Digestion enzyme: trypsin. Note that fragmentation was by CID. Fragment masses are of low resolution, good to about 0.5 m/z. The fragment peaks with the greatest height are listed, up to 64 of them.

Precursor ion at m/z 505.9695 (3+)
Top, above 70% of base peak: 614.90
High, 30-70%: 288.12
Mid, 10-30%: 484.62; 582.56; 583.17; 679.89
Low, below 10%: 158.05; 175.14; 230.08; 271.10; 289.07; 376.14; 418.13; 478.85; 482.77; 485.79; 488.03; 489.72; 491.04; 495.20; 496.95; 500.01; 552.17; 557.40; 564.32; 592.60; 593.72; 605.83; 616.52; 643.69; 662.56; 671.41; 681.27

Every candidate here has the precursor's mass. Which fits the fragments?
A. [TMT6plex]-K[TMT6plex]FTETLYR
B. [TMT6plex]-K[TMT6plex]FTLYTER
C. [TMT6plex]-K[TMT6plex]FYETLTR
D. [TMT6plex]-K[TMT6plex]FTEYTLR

Option D, [TMT6plex]-K[TMT6plex]FTEYTLR. Series b and y, matched ions: 6 for A, 4 for B, 3 for C and 9 for D.

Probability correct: 98%
Peak assignments: y1 (175.14) | y2 (288.12) | b4(2+) (482.77) | prec-18(3+) (500.01) | y4 (552.17) | b5(2+) (564.32) | b6-18(2+) (605.83) | b6(2+) (614.90) | b7-18(2+) (662.56) | b7(2+) (671.41) | y5 (681.27)